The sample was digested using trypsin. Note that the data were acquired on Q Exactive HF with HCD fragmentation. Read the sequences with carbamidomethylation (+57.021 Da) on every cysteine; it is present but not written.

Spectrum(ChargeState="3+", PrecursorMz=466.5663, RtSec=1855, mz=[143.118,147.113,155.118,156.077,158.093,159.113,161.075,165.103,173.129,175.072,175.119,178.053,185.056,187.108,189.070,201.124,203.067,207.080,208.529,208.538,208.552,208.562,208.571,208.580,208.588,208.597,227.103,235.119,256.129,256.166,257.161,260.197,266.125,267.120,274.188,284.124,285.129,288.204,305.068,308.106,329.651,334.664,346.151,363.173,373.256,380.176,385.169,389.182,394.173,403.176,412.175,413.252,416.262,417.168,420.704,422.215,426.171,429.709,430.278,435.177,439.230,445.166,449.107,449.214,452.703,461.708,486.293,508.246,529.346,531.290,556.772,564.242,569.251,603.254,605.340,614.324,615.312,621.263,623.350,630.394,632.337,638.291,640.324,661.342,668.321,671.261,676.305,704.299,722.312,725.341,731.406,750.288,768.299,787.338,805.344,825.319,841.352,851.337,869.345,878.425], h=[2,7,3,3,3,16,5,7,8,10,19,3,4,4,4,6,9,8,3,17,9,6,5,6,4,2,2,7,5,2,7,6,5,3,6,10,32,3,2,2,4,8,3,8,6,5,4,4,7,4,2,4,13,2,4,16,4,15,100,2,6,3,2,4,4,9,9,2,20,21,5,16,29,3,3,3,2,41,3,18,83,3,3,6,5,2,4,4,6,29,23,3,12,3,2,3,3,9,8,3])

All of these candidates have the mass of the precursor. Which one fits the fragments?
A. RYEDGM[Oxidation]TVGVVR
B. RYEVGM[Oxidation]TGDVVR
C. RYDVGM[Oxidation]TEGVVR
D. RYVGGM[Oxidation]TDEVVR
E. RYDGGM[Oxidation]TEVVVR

Option A: RYEDGM[Oxidation]TVGVVR.

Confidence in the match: 99%
Fragment ions: 175.119 y1 | 274.188 y2 | 373.256 y3 | 430.278 y4 | 529.346 y5 | 630.394 y6 | 449.214 b3 | 564.242 b4 | 621.263 b5 | 768.299 b6 | 869.345 b7 | 435.177 b7(2+) | 158.093 y1-NH3 | 257.161 y2-NH3 | 413.252 y4-NH3 | 603.254 b5-H2O | 704.299 b6-CH4SO | 750.288 b6-H2O | 805.344 b7-CH4SO | 851.337 b7-H2O | 426.171 b7-H2O(2+) | 841.352 a7 | 256.166 internal VGV